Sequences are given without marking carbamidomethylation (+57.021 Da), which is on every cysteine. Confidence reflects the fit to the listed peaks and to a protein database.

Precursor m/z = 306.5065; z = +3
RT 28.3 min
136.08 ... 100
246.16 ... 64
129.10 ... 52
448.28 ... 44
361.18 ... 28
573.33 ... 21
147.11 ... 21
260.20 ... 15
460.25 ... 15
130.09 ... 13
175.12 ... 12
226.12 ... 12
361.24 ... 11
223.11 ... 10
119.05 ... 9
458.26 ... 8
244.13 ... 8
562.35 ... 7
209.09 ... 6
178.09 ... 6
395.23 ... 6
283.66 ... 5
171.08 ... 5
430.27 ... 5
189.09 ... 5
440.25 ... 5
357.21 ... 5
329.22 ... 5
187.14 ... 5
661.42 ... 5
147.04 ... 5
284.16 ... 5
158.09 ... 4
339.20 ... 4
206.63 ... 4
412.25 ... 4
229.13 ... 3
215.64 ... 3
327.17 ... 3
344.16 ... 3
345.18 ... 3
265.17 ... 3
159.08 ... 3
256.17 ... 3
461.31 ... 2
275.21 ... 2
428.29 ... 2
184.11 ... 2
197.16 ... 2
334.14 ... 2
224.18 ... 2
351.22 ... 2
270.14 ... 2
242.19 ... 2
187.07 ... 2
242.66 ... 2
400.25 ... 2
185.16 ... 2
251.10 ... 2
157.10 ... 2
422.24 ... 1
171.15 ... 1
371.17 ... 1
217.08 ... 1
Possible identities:
1) TDKIVDAR | secure
PTMs: none | Cleavages seen: 6 of 7
Peaks accounted for:
* 158.09 = y1-17
* 175.12 = y1
* 189.09 = a2
* 217.08 = b2
* 229.13 = y2-17
* 246.16 = y2
* 327.17 = b3-18
* 344.16 = y3-17
* 345.18 = b3
* 351.22 = y6^2
* 357.21 = int DKI
* 361.18 = y3
* 430.27 = a4
* 440.25 = b4-18
* 458.26 = b4
* 460.25 = y4
* 573.33 = y5

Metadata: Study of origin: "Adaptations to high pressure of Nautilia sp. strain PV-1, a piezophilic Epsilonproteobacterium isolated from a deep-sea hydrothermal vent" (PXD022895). Sample source (organism): Nautilia sp. PV-1. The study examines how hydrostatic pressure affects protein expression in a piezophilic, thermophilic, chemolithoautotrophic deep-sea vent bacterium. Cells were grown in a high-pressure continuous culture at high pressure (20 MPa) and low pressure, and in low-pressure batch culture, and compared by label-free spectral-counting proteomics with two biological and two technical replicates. Experimental condition: strain: PV-1; material: cells; genome: NZ_CP026530. Proteins were subjected to digestion with trypsin. Instrument | Q Exactive HF.